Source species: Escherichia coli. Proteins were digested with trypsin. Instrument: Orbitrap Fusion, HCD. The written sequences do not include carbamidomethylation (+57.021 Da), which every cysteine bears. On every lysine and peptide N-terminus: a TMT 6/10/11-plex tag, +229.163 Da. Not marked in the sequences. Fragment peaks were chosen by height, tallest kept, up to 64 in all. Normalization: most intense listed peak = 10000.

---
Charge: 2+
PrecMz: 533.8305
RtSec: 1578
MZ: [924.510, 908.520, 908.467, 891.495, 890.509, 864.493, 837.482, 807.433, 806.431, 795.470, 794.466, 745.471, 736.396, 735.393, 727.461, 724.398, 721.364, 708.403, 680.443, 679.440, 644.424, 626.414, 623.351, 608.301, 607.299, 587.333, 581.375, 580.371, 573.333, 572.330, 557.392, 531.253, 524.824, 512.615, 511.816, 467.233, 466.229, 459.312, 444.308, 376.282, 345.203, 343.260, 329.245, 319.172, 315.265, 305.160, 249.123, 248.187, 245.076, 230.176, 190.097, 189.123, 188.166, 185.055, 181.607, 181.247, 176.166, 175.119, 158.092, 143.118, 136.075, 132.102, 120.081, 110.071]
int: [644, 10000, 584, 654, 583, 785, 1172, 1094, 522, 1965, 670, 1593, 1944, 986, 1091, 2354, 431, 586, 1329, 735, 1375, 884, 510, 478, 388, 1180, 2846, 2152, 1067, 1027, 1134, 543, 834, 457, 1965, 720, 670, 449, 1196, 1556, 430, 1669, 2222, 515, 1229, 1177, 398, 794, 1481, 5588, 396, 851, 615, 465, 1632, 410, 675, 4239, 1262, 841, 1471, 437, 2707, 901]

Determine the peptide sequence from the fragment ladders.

The neutral mass is 1065.646 Da for the 2+ precursor at m/z 533.8305.

From a start of water plus a proton (19.018), the y ions read from the C-terminal end:
y1 175.119: +156.101 = R
y? 623.351: +448.232 = a gap, left open
y? 724.398: +101.047 = T
Whole peptide (MH+) minus the last y ion: 342.26 = L/I with the terminal +229.16

b fragments, read from the N-terminus, starting with one proton (1.007):
b1 343.260: +342.253 = L/I with the terminal +229.16
b2 444.308: +101.048 = T
b3 557.392: +113.084 = L/I
b4 644.424: +87.032 = S
b5 745.471: +101.047 = T
Final b -> MH+ less water: 303.17 = a gap consistent with F + R

b 745.471 plus y 175.119 differs from the neutral mass plus two protons by 147.07 = F

The peptide matched here is ITLSTFR; its mass is calculated as 1065.639 Da. The masses do not tell L from I, so that choice is not read from the ladders.

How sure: 98%
Peak annotations:
120.081 F immonium
158.092 y1-NH3
175.119 y1
305.160 y2-NH3
315.265 a1
343.260 b1
444.308 b2
524.824 precursor-H2O++
557.392 b3
623.351 y5
626.414 b4-H2O
644.424 b4
724.398 y6
727.461 b5-H2O
745.471 b5